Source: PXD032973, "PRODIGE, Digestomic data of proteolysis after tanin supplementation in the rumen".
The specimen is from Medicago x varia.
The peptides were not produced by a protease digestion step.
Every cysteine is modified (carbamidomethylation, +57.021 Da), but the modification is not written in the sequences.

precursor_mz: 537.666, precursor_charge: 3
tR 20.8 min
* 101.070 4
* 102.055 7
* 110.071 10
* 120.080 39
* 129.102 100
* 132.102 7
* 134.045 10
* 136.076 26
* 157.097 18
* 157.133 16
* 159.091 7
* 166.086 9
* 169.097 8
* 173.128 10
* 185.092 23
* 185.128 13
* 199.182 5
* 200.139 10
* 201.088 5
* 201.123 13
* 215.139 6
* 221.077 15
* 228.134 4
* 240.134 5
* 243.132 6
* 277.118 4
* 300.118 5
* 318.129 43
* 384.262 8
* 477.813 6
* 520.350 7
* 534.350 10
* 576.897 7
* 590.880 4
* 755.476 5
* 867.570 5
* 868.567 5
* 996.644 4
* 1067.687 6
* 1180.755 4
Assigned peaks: {"y1 +D": 134.045, "y2 +S": 221.077, "y3 +P": 318.129, "b2 +IA": 185.128, "b4 +KA": 384.262, "b9": 867.570, "b10++ +S": 477.813, "b11 +L": 1067.687, "b11++": 534.350, "y3-H2O": 300.118, "a2": 157.133}
Candidate: IAKAKAKGVSLLLPSD
Probability: 99%
Modifications: none
Chemical formula: C73H131N19O21
Calculated monoisotopic mass: 1609.9767 Da
Share of listed intensity explained: 27%
Backbone bonds with an ion: 8 of 15